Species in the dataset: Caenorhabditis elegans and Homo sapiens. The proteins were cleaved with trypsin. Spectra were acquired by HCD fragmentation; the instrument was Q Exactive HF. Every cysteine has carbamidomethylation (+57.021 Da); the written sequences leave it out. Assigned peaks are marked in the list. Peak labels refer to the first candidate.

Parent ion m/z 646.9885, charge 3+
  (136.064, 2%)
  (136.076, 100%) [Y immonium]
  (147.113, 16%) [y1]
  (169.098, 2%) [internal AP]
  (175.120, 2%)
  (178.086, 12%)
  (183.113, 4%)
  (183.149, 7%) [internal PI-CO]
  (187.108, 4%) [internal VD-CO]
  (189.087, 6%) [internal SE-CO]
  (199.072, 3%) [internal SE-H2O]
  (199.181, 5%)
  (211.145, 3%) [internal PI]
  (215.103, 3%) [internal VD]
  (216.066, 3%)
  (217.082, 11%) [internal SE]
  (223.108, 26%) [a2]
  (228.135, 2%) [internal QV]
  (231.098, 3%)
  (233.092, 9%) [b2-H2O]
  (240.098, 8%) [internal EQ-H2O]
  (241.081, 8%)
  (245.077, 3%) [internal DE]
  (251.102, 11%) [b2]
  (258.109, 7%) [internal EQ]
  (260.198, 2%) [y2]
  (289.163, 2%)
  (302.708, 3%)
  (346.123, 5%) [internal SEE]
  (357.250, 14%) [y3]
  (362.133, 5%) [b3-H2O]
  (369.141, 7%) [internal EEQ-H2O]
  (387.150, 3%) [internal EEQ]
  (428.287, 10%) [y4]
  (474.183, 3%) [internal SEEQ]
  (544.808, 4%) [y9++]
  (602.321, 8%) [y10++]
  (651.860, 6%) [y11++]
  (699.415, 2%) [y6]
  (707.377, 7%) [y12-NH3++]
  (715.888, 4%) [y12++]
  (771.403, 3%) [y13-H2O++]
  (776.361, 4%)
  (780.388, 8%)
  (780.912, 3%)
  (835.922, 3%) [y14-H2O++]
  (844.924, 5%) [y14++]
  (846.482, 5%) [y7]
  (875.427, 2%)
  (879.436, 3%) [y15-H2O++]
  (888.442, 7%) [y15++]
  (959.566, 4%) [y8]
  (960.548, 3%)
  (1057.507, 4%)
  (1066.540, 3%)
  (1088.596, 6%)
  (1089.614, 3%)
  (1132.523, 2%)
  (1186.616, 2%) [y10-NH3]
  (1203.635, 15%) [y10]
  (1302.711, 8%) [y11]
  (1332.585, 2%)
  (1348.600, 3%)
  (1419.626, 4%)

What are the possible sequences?
1. YSEEQVDELFRDAPIK - firm

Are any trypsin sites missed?
1, located after R11.

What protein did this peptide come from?
Myosin regulatory light chain (mlc-4, Q09510, Caenorhabditis elegans), residues 134 to 149.

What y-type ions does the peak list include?
y1, y2, y3, y4, y6, y7, y8, y9, y10, y11, y12, y14 and y15.